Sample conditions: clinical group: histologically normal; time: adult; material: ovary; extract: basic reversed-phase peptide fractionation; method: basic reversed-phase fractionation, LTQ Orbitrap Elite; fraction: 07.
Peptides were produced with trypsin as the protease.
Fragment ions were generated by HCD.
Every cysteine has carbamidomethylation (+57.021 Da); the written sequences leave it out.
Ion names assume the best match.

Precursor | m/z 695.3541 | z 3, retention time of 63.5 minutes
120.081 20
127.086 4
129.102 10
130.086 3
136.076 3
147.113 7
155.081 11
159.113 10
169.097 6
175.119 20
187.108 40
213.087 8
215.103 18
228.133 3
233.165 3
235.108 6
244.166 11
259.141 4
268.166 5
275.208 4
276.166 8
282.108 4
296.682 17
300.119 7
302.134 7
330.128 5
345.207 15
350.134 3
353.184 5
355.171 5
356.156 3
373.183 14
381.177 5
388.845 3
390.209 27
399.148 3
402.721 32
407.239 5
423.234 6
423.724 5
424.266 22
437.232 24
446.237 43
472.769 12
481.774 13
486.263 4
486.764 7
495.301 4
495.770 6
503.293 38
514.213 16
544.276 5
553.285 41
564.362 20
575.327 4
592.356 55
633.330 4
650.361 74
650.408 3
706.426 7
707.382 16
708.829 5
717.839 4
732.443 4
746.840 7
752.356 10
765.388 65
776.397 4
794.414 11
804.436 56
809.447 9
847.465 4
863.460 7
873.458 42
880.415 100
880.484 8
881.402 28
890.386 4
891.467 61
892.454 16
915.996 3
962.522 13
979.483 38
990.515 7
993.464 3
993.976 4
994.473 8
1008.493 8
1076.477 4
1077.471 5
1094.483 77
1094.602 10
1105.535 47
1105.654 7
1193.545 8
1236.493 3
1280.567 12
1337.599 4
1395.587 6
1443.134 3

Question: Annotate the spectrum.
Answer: 175.119 [y1] | 276.166 [y2] | 390.209 [y3] | 503.293 [y4] | 650.361 [y5] | 765.388 [y6] | 880.415 [y7] | 979.483 [y8] | 155.081 [b2] | 268.166 [b3] | 424.266 [b4] | 592.356 [b6] | 296.682 [b6^2] | 345.207 [b7^2] | 804.436 [b8] | 402.721 [b8^2] | 891.467 [b9] | 446.237 [b9^2] | 495.770 [b10^2] | 553.285 [b11^2] | 717.839 [b14^2] | 259.141 [y2-17] | 373.183 [y3-17] | 486.263 [y4-17] | 633.330 [y5-17] | 407.239 [b4-17] | 575.327 [b6-17] | 873.458 [b9-18] | 437.232 [b9-18^2] | 486.764 [b10-18^2] | 544.276 [b11-18^2] | 127.086 [a2] | 564.362 [a6] | 159.113 [int. SV-28] | 169.097 [int. PA] | 187.108 [int. SV] | 213.087 [int. PN(deam)] | 215.103 [int. VD] | 228.133 [int. IN] | 282.108 [int. PN(deam)S-18] | 300.119 [int. PN(deam)S] | 302.134 [int. N(deam)SV] | 330.128 [int. DVD] | 381.177 [int. PAPN(deam)] | 514.213 [int. PN(deam)SVD] | 120.081 [immonium F]

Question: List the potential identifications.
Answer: PGLRPAPN(deam)SVDVDDFINTR
Estimated confidence: 99%

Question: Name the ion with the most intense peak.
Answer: What appears at m/z 880.415 is y7, namely the last 7 residues (DDFINTR), charge 1+.

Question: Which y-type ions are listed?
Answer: y1, y2, y3, y4, y5, y6, y7 and y8.

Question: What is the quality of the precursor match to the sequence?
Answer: Compared with the calculated m/z (695.3518), the error amounts to +3.4 ppm.

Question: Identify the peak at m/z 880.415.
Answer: For m/z 880.415, the assignment is y7: the last 7 residues (DDFINTR), charge 1+.